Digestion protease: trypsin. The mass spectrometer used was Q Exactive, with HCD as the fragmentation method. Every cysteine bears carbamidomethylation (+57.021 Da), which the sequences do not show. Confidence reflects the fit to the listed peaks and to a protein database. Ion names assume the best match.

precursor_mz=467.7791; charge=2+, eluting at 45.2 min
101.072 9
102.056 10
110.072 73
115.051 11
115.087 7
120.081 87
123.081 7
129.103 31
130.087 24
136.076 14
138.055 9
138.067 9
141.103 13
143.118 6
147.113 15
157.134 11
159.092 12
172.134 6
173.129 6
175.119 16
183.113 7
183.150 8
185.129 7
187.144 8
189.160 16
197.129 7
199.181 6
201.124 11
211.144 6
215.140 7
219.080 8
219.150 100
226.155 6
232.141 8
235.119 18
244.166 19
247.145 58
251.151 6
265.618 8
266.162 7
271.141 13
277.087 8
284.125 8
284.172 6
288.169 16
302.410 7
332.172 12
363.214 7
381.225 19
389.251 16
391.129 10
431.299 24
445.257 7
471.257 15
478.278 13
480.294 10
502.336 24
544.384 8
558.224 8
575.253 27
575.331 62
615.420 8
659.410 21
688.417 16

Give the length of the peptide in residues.
Its length is 8 residues.

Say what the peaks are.
- 110.07: imm(H)
- 120.08: imm(F)
- 129.10: y1-H2O
- 130.09: y1-NH3
- 147.11: y1
- 183.15: internal IP-CO
- 211.14: internal IP
- 219.15: a2
- 226.16: y2-H2O
- 235.12: internal PH
- 244.17: y2
- 247.15: b2
- 288.17: y5++
- 332.17: internal PPH
- 363.21: y3-H2O
- 381.23: y3
- 445.26: internal IPPH
- 478.28: y4
- 575.33: y5
- 688.42: y6

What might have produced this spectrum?
FVIPPHPK
ID confidence: near certain
Alternative assignments: nothing close

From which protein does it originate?
NHS-like protein 3 (NHSL3, Q9P206), residues 599 to 606.